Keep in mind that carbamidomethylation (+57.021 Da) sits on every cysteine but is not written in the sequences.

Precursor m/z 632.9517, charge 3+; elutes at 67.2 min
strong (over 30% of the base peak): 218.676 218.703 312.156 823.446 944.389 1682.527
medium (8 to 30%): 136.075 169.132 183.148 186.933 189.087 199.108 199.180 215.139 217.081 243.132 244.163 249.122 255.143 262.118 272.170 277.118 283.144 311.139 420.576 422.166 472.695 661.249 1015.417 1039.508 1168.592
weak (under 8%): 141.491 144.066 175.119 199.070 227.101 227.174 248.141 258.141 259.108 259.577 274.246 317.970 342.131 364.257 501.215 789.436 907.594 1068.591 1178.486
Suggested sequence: DTLIEFYAPWCGHCK
Chance of being right: 0.90
Also possible: none
Modifications: only the fixed ones | Elemental formula: C86H121N21O24S2 | Mass error: -0.1 ppm | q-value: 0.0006 | Precursor neutral mass: 1895.833 Da | Order taken from the database: D1-T2, L3-F6, P9-W10, G12-K15
Peak assignments:
ion	m/z
Y immonium	136.075
a2	189.087
b2-H2O	199.070
b2	217.081
b3-H2O	312.156
y7^2+	472.695
y4	501.215
y5	661.249
y7	944.389
y8	1015.417
y9	1178.486

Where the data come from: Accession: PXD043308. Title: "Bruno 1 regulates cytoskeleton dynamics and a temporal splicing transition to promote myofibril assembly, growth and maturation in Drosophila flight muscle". The sample derives from Drosophila melanogaster. Recorded for this sample: material: flight muscle. The protein sample was treated with trypsin for digestion. The measurements used Q Exactive HF as the mass spectrometer and HCD for fragmentation.